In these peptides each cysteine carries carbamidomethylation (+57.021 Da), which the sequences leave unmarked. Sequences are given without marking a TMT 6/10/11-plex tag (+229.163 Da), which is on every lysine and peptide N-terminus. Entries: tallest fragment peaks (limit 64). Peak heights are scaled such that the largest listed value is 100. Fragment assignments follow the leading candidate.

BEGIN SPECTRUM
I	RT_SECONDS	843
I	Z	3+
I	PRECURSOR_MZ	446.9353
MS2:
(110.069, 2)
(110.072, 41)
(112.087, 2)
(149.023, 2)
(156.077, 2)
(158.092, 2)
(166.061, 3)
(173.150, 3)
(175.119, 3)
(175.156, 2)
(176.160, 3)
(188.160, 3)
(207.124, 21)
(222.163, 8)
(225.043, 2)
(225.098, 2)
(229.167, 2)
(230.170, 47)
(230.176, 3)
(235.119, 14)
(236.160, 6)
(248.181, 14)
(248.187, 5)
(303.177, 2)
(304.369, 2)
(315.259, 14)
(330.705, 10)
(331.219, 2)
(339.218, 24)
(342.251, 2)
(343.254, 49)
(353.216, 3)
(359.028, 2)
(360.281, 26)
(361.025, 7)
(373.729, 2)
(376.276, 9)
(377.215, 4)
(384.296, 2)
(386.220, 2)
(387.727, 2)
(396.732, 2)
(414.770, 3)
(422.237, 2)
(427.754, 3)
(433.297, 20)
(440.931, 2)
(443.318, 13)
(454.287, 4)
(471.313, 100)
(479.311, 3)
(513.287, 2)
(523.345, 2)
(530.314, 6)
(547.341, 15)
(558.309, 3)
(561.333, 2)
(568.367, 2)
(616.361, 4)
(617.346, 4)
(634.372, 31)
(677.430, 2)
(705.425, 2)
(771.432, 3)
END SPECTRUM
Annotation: 471.31 b2; 343.25 b1; 230.17 cleaved tag; 110.07 imm H; 634.37 y4; 207.12 PH-CO internal; 433.30 y2; 547.34 y3; 235.12 PH internal; 315.26 a1; 443.32 a2; 376.28 y1; 530.31 y3-NH3; 454.29 b2-NH3; 617.35 y4-NH3; 377.22 y5-H2O 2+; 616.36 y4-H2O; 353.22 b4 2+; 771.43 y5; 568.37 b3; 440.93 precursor-H2O 3+; 677.43 a4; 387.73 b5-H2O 2+; 705.43 b4; 396.73 b5 2+; 225.10 HS internal; 386.22 y5 2+
Best match: LQPHSNGK
Confidence in the match: very strong
Formula: C53[13C]8H101N15[15N]2O16
Calculated mass: 1337.7821 Da
Mass error: +1.4 ppm
Intensity explained: 72%
Bond coverage: 7 of 7
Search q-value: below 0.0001
Precursor neutral mass: 1337.784 Da

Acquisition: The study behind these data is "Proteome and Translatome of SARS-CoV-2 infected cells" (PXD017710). Taxon: Homo sapiens. Sample details: run type: fraction series; material: cells; fraction: 6. Proteins were proteolysed with trypsin. Instrument: Q Exactive HF, HCD.